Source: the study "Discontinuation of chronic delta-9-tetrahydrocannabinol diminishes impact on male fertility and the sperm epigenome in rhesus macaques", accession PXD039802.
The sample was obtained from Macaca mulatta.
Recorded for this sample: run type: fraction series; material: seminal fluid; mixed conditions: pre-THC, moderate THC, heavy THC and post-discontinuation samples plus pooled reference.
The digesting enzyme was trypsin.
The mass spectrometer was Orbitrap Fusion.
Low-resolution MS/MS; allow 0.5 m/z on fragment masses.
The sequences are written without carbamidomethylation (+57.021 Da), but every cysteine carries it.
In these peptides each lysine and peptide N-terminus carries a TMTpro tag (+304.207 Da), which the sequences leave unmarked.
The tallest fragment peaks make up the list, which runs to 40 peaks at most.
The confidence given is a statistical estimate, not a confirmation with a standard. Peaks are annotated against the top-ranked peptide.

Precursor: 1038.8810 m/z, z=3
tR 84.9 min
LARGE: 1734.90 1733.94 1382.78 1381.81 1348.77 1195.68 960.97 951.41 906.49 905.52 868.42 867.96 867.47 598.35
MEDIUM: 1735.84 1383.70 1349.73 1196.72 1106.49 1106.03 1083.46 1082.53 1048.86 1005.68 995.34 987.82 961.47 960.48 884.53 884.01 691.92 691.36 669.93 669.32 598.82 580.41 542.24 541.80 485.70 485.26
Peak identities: {"580.41": "y2 +EK", "905.52": "y5 +PLD", "1348.77": "y9", "1733.94": "y12 +PCQ", "867.47": "y12++", "960.48": "y13++ +W", "485.26": "b6++", "1082.53": "b7 +I", "541.80": "b7++", "1195.68": "b8 +I", "598.35": "b8++", "1381.81": "b9 +W", "691.36": "b9++", "884.01": "b12++ +PCQ", "1106.03": "b16++", "906.49": "y5 13C", "1196.72": "b8 13C", "1349.73": "y9 13C", "1382.78": "b9 13C", "1734.90": "y12 13C"}
Top candidate: TGLQHQIIWPCQPSCVPLDEK - strong, 90%
Modifications: only the fixed ones | Error: -2.4 ppm | Backbone bonds with an ion: 7 of 20 | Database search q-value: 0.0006 | Order not fixed by the main ion series: T1-Q6, P10-Q12, P13-V16, P17-D19, E20-K21